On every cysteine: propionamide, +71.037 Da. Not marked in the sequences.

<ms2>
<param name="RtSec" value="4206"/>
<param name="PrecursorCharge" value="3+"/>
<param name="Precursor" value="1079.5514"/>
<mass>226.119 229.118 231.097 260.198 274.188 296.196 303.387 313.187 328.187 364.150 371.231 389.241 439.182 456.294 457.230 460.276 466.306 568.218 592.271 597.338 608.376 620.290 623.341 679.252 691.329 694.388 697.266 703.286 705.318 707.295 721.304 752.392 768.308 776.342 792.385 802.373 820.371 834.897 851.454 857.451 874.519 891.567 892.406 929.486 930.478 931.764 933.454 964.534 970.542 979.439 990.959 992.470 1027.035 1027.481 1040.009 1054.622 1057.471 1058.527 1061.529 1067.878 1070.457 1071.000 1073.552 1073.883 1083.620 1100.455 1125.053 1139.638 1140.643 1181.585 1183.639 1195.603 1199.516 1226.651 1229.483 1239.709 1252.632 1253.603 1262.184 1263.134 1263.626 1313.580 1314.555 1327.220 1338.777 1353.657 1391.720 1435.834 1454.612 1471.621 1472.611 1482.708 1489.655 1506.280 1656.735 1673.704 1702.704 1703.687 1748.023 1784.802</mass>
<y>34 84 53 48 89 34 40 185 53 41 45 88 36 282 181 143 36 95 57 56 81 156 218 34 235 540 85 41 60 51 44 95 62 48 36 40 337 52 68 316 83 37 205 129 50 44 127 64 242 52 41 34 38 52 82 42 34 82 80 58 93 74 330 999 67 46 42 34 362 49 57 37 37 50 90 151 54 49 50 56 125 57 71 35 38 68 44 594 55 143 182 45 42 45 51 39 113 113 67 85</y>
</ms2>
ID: QPTEEEASSKEDSAPSKPVVGIIYPPPEVR
P(correct): 0.99
Runners-up: nothing close
Mods: none
Monoisotopic mass: 3235.6249 Da
Matched intensity: 58%
Bond coverage: 16 of 29
Source protein: Splicing factor 3A subunit 1 (SF3A1, Q15459)
Location: 21-50
Taxon: Homo sapiens
Observed mass: 3235.632 Da
Fragment assignments: 226.119: b2, 229.118: int(EV), 231.097: int(TE), 274.188: y2, 296.196: int(PVV), 313.187: int(PSK), 439.182: b4-NH3, 466.306: int(PVVGI), 568.218: b5-NH3, 597.338: y5, 608.376: int(PSKPVV), 694.388: y6, 697.266: b6-NH3, 768.308: b7-NH3, 857.451: y7, 874.519: y16++, 892.406: b17-H2O++, 970.542: y8, 990.959: b19-NH3++, 1040.009: b20-H2O++, 1070.457: b10-NH3, 1073.552: precursor-H2O+++, 1073.883: precursor-NH3+++, 1083.620: y9, 1125.053: b22-H2O++, 1139.638: y21++, 1140.643: y10, 1181.585: b23-H2O++, 1199.516: b11-NH3, 1226.651: y23++, 1239.709: y11, 1262.184: y24++, 1263.134: b24-H2O++, 1263.626: b24-NH3++, 1314.555: b12-NH3, 1338.777: y12, 1435.834: y13, 1471.621: b14-H2O, 1472.611: b14-NH3, 1489.655: b14, 1506.280: y28++, 1673.704: b16, 1748.023: y16, 1784.802: b17-NH3

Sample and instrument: Biological source: Homo sapiens. Sample details: material: anti-Flag immunoprecipitate from whole-cell lysate; extract: Flag affinity pull-down, SDS-PAGE gel bands. Proteins were cut into peptides with trypsin. Data were collected with HCD fragmentation on Q Exactive HF.